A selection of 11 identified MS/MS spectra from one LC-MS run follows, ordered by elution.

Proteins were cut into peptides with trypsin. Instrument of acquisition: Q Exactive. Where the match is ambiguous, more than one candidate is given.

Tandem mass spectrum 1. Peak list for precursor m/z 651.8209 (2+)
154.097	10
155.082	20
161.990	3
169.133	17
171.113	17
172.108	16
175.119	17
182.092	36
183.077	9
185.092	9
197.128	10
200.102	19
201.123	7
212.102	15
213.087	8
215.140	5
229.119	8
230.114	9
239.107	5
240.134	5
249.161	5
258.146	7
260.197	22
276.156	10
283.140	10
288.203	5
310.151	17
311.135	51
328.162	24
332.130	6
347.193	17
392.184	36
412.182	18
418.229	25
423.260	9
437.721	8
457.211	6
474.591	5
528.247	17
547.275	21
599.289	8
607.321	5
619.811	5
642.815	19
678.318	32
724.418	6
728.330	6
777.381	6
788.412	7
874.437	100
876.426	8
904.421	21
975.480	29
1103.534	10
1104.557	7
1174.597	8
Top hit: QAQTPVMEAAEK (confidence 0.99)
Modifications: none
Precursor neutral mass: 1301.627 Da
Peak labels:
- y8, 874.437
- b3-NH3, 311.135
- b2-H2O, 182.092
- y6, 678.318
- y9, 975.480
- y4, 418.229
- b3, 328.162
- y5, 547.275
- b2, 200.102
- parent-H2O 2+, 642.815
- b4-NH3, 412.182
- b3-H2O, 310.151
- y3, 347.193
- int PVMEA, 528.247
- int PV-CO, 169.133
- a2, 172.108
- int QT-H2O, 212.102
- y2, 276.156
- int PV, 197.128
- y10, 1103.534
- b2-NH3, 183.077
- int QT, 230.114
- int PVMEAA, 599.289
- y8 2+, 437.721
- y11, 1174.597
- y2-H2O, 258.146
- int MEA, 332.130
- int PVME, 457.211
- y7, 777.381
- b6-H2O, 607.321

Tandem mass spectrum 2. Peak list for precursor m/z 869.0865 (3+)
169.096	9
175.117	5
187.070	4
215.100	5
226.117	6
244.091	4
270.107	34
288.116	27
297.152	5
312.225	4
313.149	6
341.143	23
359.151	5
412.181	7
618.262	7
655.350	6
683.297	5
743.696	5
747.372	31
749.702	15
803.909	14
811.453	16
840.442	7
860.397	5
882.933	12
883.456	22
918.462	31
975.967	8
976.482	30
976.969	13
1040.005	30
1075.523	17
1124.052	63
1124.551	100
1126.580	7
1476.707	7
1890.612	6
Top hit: ADTAPAGADASALPGENAVDRPSAAGPR (confidence 0.90)
Modifications: none
Precursor neutral mass: 2604.238 Da
Peak labels:
- y24 2+ isotope, 1124.551
- y24 2+, 1124.052
- b3-H2O, 270.107
- y15 2+, 747.372
- y19 2+, 918.462
- y22 2+, 1040.005
- b3, 288.116
- b4-H2O, 341.143
- y23 2+, 1075.523
- y8, 811.453
- y16 2+, 803.909
- y18 2+, 882.933
- int AP, 169.096
- b21 2+, 975.967
- y15-NH3, 1476.707
- int PAGAD, 412.181
- y7, 655.350
- int PAG, 226.117
- b4, 359.151
- int APAG, 297.152
- y1, 175.117
- int VD, 215.100
- b2, 187.070
- int EN, 244.091

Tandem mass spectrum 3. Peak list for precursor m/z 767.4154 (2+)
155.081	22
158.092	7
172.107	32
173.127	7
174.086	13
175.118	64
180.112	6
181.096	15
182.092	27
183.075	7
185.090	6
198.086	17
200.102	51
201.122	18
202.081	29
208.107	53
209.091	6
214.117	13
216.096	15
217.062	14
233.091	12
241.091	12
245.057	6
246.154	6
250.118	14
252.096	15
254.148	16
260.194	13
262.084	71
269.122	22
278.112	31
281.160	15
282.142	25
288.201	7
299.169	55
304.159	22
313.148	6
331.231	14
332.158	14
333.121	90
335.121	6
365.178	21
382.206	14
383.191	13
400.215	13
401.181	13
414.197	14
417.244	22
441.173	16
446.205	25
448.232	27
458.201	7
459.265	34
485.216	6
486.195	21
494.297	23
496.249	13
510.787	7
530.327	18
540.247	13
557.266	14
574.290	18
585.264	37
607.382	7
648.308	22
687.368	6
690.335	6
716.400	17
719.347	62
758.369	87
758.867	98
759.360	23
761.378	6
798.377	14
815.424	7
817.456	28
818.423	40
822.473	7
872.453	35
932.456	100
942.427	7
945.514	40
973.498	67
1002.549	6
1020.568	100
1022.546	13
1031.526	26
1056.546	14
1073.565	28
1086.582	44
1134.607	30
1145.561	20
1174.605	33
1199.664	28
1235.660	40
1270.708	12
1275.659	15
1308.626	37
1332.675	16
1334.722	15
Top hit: QAVTNPTNTLYAIK (confidence 0.99)
Modifications: none
Precursor neutral mass: 1532.816 Da
Peak labels:
- y9, 1020.568
- b3, 299.169
- b2, 200.102
- y11, 1235.660
- a2, 172.107
- y10, 1134.607
- b2-H2O, 182.092
- b3-NH3, 282.142
- y4, 494.297
- y12, 1334.722
- b3-H2O, 281.160
- int TNPT, 414.197
- b4-H2O, 382.206
- y3, 331.231
- b4, 400.215
- b5-H2O, 496.249
- b4-NH3, 383.191
- y2, 260.194
- y7, 822.473
- y9 2+, 510.787
- b2-NH3, 183.075
- y5, 607.382
- int TNP, 313.148
- y9-H2O, 1002.549

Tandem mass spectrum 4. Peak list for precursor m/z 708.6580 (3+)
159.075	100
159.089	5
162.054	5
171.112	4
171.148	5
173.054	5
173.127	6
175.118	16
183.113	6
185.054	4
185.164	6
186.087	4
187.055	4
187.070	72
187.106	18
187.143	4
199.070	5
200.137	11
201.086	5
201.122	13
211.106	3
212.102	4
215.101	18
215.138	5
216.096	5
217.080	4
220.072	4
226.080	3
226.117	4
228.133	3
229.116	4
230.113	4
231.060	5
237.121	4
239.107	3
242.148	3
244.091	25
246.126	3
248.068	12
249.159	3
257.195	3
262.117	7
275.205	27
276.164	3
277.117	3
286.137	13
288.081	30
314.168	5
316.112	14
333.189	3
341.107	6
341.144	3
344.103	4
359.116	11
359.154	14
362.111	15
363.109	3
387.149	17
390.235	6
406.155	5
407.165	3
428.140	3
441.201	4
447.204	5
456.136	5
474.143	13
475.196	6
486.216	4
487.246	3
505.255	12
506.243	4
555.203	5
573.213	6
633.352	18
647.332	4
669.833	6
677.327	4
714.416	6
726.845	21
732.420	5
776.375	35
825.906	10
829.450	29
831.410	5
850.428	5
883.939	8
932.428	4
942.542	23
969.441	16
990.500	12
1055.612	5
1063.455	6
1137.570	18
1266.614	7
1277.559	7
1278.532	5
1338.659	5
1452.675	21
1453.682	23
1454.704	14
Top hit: DAGDDVVDAEFEEVKDDKK (confidence 0.99)
Modifications: none
Precursor neutral mass: 2122.952 Da
Peak labels:
- a2, 159.075
- b2, 187.070
- y13 2+, 776.375
- int GDD, 288.081
- y2, 275.205
- b3, 244.091
- y12 isotope, 1453.682
- y12, 1452.675
- y12 2+, 726.845
- y3-NH3 2+, 187.106
- int DV, 215.101
- y9, 1137.570
- y5, 633.352
- int GDDV, 387.149
- y17 2+, 969.441
- int DAE, 316.112
- int KDD, 359.154
- int VDA, 286.137
- int EV-CO, 201.122
- b5, 474.143
- y8, 990.500
- y4, 505.255
- b4, 359.116
- y14 2+, 825.906
- y10, 1266.614
- y6-H2O, 714.416
- y3, 390.235
- b6, 573.213
- b4-H2O, 341.107
- b5-H2O, 456.136
- int EFE, 406.155
- int AE, 201.086
- y6, 732.420
- int DVV, 314.168
- int GD, 173.054
- b6-H2O, 555.203
- a3, 216.096
- int DD, 231.060
- y16-NH3 2+, 932.428
- int EV, 229.116
- y4-H2O, 487.246
- int EF, 277.117
- b3-H2O, 226.080
- y2-H2O, 257.195
- int EV-H2O, 211.106

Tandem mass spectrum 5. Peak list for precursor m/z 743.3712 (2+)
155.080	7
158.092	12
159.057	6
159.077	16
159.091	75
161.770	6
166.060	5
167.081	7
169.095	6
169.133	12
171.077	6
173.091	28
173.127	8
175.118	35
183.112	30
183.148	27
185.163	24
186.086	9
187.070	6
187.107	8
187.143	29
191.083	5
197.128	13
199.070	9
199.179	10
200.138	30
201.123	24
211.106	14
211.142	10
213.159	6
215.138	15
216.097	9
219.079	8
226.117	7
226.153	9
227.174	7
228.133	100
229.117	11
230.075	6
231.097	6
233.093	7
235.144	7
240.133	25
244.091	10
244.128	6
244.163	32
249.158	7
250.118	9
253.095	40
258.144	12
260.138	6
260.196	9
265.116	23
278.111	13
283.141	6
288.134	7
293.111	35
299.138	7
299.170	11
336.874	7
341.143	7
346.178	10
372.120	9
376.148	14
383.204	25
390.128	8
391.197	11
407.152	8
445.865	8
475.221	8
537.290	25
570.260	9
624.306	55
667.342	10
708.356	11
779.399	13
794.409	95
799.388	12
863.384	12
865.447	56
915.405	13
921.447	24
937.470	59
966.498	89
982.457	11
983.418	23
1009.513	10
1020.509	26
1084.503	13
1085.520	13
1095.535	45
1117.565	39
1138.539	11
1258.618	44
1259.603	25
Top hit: LNYETAGISSQFR (confidence 0.99)
Modifications: none
Precursor neutral mass: 1484.728 Da
Peak labels:
- b2, 228.133
- y7, 794.409
- y9, 966.498
- y8, 865.447
- y5, 624.306
- y10, 1095.535
- y1, 175.118
- a2, 200.138
- int GIS-H2O, 240.133
- b2-NH3, 211.106
- int GIS, 258.144
- y1-NH3, 158.092
- b3, 391.197
- int NYE, 407.152

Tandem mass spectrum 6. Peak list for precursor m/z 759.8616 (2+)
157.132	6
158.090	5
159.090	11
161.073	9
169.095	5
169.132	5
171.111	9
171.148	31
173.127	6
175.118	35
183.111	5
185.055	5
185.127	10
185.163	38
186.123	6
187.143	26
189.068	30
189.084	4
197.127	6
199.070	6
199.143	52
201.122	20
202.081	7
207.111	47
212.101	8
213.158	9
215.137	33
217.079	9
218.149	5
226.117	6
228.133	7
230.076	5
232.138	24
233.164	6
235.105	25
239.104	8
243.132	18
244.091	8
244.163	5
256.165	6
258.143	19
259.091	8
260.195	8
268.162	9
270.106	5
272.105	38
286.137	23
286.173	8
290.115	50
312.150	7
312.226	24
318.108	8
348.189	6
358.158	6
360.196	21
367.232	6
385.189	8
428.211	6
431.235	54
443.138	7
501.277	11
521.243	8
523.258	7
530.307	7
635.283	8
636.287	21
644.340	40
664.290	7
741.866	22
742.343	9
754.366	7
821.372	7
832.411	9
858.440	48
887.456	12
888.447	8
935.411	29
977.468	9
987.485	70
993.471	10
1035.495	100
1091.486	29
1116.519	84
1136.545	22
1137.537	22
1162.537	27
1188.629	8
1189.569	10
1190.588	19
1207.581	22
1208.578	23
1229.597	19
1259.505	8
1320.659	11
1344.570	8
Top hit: GMTLEEVDNVAQGR (confidence 0.99)
Modifications: none
Precursor neutral mass: 1517.709 Da
Peak labels:
- y10, 1116.519
- y9, 987.485
- y4, 431.235
- b3, 290.115
- y8, 858.440
- y6, 644.340
- b3-H2O, 272.105
- y1, 175.118
- b2, 189.068
- y2, 232.138
- y3, 360.196
- y11, 1229.597
- a2, 161.073
- b7-H2O, 742.343
- b4-H2O, 385.189
- y5, 530.307
- int VDNV, 428.211
- int EEV, 358.158
- y1-NH3, 158.090

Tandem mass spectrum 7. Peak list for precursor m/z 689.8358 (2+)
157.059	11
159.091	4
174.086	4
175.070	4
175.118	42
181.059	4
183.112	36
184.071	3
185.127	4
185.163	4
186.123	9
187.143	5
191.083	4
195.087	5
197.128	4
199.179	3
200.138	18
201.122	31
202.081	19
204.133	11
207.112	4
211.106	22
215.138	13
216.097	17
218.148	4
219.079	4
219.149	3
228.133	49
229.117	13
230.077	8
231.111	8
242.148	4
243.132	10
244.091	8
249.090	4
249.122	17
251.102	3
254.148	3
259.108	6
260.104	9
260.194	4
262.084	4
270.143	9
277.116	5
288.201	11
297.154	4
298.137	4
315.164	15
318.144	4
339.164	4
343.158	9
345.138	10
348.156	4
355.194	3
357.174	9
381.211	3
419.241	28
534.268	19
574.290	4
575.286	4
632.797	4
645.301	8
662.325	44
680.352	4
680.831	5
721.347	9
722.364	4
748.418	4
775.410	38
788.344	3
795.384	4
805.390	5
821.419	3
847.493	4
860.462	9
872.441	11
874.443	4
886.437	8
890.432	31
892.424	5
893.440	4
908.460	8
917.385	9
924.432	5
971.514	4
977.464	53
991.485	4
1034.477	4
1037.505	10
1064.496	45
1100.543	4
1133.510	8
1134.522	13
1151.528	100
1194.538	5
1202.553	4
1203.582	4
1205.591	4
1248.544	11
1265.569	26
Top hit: INSSSDIQDMLR (confidence 0.99)
Modifications: none
Precursor neutral mass: 1377.657 Da
Peak labels:
- y10, 1151.528
- y8, 977.464
- b2, 228.133
- y9, 1064.496
- y5, 662.325
- y1, 175.118
- y6, 775.410
- y7, 890.432
- int DI-CO, 201.122
- y3, 419.241
- y11, 1265.569
- b2-NH3, 211.106
- y4, 534.268
- int NS, 202.081
- a2, 200.138
- int QD-CO, 216.097
- b3, 315.164
- int DI, 229.117
- y2, 288.201
- y11-NH3, 1248.544
- int SS-H2O, 157.059
- int DIQ, 357.174
- y5-NH3, 645.301
- int QD, 244.091
- y10-H2O, 1133.510
- parent-H2O 2+, 680.831
- int NS-CO, 174.086
- int IQ, 242.148
- b3-NH3, 298.137
- int SS, 175.070
- b3-H2O, 297.154
- int NS-H2O, 184.071

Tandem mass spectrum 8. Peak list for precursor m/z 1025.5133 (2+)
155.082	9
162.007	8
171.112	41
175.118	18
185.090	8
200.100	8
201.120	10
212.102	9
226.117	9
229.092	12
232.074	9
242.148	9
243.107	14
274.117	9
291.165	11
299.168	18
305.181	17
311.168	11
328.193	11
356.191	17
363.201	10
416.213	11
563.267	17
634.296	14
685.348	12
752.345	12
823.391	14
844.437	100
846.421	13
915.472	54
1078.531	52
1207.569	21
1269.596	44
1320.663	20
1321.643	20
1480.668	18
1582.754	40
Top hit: LGQGLTC[+57.0215]LEYAPLAEETGK (confidence 0.99)
Modifications: carbamidomethylation on C7
Precursor neutral mass: 2049.012 Da
Peak labels:
- y8, 844.437
- y9, 915.472
- y10, 1078.531
- b2, 171.112
- y11, 1207.569
- y12, 1320.663
- b3, 299.168
- y13, 1480.668
- y5, 563.267
- y3, 305.181
- b4, 356.191
- y6, 634.296
- int GQG, 243.107
- y4-H2O, 416.213
- a4, 328.193

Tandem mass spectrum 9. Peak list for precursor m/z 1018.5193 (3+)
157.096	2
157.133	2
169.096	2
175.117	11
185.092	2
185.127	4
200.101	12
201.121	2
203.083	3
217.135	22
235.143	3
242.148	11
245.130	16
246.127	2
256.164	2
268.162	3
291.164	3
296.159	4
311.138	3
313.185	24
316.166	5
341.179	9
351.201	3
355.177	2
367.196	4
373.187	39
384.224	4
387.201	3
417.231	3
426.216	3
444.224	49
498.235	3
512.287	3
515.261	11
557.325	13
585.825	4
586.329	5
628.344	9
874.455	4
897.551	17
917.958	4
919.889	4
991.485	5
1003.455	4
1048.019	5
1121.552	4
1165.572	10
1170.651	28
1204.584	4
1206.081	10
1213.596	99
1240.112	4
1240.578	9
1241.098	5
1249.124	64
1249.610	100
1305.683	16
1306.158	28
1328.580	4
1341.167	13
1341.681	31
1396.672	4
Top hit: MLQAIAPSFNFSSSSISDGTDALRPATLR (confidence 0.90)
Modifications: none
Precursor neutral mass: 3052.536 Da
Peak labels:
- y23 2+, 1213.596
- y24 2+, 1249.124
- b4, 444.224
- b3, 373.187
- y11, 1170.651
- int LQA, 313.185
- a2, 217.135
- y8, 897.551
- b2, 245.130
- y10 2+, 557.325
- y26 2+, 1341.167
- int QA, 200.101
- y1, 175.117
- int LQ, 242.148
- b24-NH3 2+, 1240.578
- b6, 628.344
- y11 2+ isotope, 586.329
- y20 2+, 1048.019
- y21 2+, 1121.552
- y23-H2O 2+, 1204.584
- y27-NH3 2+, 1396.672
- y11 2+, 585.825
- int AI, 185.127
- b4-H2O, 426.216
- int AP, 169.096
- b3-H2O, 355.177
- int AI-CO, 157.133
- int AIA, 256.164
- int SI, 201.121
- int PS, 185.092
- int PS-CO, 157.096

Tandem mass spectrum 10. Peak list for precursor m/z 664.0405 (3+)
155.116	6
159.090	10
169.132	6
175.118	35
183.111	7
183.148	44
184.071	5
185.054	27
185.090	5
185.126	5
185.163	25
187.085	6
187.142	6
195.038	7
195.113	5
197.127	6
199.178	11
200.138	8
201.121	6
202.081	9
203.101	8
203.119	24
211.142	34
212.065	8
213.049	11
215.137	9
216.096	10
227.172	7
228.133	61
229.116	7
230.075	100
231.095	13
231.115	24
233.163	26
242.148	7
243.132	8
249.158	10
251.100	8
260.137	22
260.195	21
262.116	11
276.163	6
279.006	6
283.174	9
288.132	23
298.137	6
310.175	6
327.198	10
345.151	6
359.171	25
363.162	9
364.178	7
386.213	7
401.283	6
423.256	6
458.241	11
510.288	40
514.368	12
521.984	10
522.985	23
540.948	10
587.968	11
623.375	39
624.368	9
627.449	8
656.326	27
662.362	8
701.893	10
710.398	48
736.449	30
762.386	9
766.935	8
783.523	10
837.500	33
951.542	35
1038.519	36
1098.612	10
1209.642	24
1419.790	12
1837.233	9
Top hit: GAVMVIPLTDDNHILLIR (confidence 0.99)
Modifications: none
Precursor neutral mass: 1989.100 Da
Peak labels:
- b3, 228.133
- y12 2+, 710.398
- y1, 175.118
- b4, 359.171
- y10, 1209.642
- y4, 514.368
- y12, 1419.790
- b5, 458.241
- y12-NH3 2+, 701.893
- a3, 200.138
- y5, 627.449
- y13 2+, 766.935
- y3, 401.283

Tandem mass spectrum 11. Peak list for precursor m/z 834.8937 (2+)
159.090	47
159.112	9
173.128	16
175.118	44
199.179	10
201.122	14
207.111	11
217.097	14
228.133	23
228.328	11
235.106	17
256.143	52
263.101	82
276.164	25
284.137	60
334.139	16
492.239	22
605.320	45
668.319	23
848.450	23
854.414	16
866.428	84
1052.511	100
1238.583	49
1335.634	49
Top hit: FDAPWWNFLSETR (confidence 0.99)
Modifications: none
Precursor neutral mass: 1667.773 Da
Peak labels:
- y8, 1052.511
- y7, 866.428
- b2, 263.101
- int PW, 284.137
- int PW-CO, 256.143
- y9, 1238.583
- y10, 1335.634
- immonium W, 159.090
- y5, 605.320
- y1, 175.118
- y2, 276.164
- y10 2+, 668.319
- y4, 492.239
- a2, 235.106
- int LS-CO, 173.128
- b3, 334.139
- int LS, 201.122